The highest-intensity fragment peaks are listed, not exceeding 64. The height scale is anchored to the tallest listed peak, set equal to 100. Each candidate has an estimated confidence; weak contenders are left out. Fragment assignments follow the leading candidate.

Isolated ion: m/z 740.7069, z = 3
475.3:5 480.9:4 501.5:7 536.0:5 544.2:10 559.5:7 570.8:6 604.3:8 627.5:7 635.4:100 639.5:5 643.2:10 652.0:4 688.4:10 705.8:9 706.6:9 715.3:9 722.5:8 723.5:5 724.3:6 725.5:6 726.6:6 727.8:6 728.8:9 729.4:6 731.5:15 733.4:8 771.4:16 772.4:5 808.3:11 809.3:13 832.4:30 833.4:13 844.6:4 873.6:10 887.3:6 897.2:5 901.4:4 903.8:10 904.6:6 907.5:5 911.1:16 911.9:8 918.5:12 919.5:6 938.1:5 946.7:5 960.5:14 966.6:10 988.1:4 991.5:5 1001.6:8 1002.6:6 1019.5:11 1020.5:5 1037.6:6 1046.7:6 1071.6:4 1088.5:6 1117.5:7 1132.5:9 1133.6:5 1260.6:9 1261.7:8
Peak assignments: y5 at 475.3, y9 2+ at 480.9, b4 at 544.2, y6 at 604.3, b5 at 643.2, y12 2+ at 652.0, y7-H2O at 715.3, y13 2+ at 725.5, y7 at 733.4, b6 at 771.4, b6 iso1 at 772.4, b13 2+ at 809.3, y8 at 832.4, y8 iso1 at 833.4, b14 2+ at 873.6, b7-NH3 at 901.4, y16 2+ at 903.8, b7 at 918.5, b7 iso1 at 919.5, b15 2+ at 938.1, y9 at 960.5, b16 2+ at 966.6, a8 at 991.5, b8 at 1019.5, b8 iso1 at 1020.5, b18 2+ at 1037.6, y10 at 1088.5, b9 at 1132.5, b9 iso1 at 1133.6, b10 at 1260.6, b10 iso1 at 1261.7
Ranking: {"REEEVQFTLQKVEEEGAAK": "very strong, 99%"}
Elemental formula: C95H154N26O35 | Calculated monoisotopic mass: 2219.1070 Da | Precursor mass error: -3.7 ppm | Explained intensity: 46% | Bond coverage: 15 of 18 | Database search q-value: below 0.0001 | Source protein: Myosin heavy chain, non-muscle (CGI_10008717, K1QXX7) | Residues: 852-870 | Protein's organism: Magallana gigas | Precursor neutral mass: 2219.099 Da | Order not shown by the fragments: R1-E3

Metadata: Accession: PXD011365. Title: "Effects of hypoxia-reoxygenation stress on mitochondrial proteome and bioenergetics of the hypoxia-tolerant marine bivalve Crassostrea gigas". Organism: Magallana gigas. Sample conditions: material: gill mitochondria; extract: phosphoprotein-enriched mitochondrial proteins. Digestion was done with trypsin. Fragment m/z values are accurate only to about 0.5.